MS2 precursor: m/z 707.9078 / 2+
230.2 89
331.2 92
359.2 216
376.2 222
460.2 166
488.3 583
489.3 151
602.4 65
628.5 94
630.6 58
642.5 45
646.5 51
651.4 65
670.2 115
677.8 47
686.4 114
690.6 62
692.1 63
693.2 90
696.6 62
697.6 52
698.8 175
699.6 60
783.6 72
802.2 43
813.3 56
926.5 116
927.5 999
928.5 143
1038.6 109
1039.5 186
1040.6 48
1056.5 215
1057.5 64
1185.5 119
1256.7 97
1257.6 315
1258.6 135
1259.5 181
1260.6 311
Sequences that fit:
  (tmt)-EEPC(nem)LLK(tmt) 0.99
Modified residues: a TMT 6/10/11-plex tag on the N-terminus, N-ethylmaleimide on C4 and a TMT 6/10/11-plex tag on K7
Molecular formula: C58[13C]8H109N11[15N]2O18S
Matched intensity: 61%
Bonds covered: 5 of 6
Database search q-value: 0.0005
Observed mass: 1413.801 Da
Residues whose order the peaks leave open: P3-C4
Marked peaks:
230.2 89 ?
331.2 92 a1
359.2 216 b1
376.2 222 y1
460.2 166 a2
488.3 583 b2
489.3 151 y2
602.4 65 y3
628.5 94 ?
630.6 58 ?
642.5 45 ?
646.5 51 ?
651.4 65 ?
670.2 115 ?
677.8 47 ?
686.4 114 ?
690.6 62 ?
692.1 63 ?
693.2 90 ?
696.6 62 ?
697.6 52 ?
698.8 175 precursor-H2O^2
699.6 60 ?
783.6 72 ?
802.2 43 ?
813.3 56 b4
926.5 116 b5
927.5 999 y5
928.5 143 y5+i
1038.6 109 y6-H2O
1039.5 186 b6
1040.6 48 b6+i
1056.5 215 y6
1057.5 64 y6+i
1185.5 119 ?
1256.7 97 ?
1257.6 315 ?
1258.6 135 ?
1259.5 181 ?
1260.6 311 ?

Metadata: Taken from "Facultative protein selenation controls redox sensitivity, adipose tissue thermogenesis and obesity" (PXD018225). The sample under study is from Mus musculus. Proteolysis was carried out with trypsin. Precursors were fragmented using CID; instrument: LTQ Orbitrap Velos. The fragment scans are low resolution (about ±0.5 m/z).